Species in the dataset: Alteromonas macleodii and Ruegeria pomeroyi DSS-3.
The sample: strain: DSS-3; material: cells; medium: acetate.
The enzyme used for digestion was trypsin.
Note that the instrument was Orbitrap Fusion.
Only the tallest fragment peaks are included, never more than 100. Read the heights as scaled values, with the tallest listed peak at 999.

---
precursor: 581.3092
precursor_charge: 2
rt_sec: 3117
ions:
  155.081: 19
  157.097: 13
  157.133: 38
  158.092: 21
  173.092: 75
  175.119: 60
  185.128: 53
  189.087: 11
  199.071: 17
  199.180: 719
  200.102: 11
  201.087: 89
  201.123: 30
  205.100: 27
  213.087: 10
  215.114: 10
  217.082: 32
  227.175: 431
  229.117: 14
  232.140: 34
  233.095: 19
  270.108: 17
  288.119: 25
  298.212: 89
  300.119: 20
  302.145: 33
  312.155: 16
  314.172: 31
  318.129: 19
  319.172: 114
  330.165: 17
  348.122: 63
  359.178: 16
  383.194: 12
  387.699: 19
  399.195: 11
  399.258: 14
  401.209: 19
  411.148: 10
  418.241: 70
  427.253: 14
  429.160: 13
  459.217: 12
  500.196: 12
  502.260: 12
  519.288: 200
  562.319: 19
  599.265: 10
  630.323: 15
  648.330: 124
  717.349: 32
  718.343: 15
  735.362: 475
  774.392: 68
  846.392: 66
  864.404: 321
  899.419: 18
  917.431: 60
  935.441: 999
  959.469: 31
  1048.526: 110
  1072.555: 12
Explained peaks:
175.119: y1 +R
232.140: y2 +G
319.172: y3 +S
418.241: y4 +V
519.288: y5 +T
648.330: y6 +E
735.362: y7 +S
864.404: y8 +E
935.441: y9 +A
1048.526: y10 +L
227.175: b2 +LL
298.212: b3 +A
427.253: b4 +E
158.092: y1-17
215.114: y2-17
302.145: y3-17
401.209: y4-17
502.260: y5-17
630.323: y6-18
717.349: y7-18
359.178: y7-18^2+
846.392: y8-18
917.431: y9-18
459.217: y9-18^2+
199.180: a2
399.258: a4
157.133: int LA-28
173.092: int AE-28
185.128: int LA
189.087: int ES-28
199.071: int ES-18
201.087: int AE
201.123: int TV
217.082: int ES
270.108: int AES-18
288.119: int AES
300.119: int SET-18
312.155: int ETV-18
314.172: int LAE
318.129: int SET
330.165: int ETV
Peptide: LLAESETVSGR - almost certain
Modified residues: none
Chemical formula: C48H84N14O19
Explained intensity: 91%
Backbone bonds with an ion: 10 of 10
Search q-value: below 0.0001
From protein: Gamma-glutamyltranspeptidase, putative (SPO0866, Q5LV36)
Observed mass: 1160.604 Da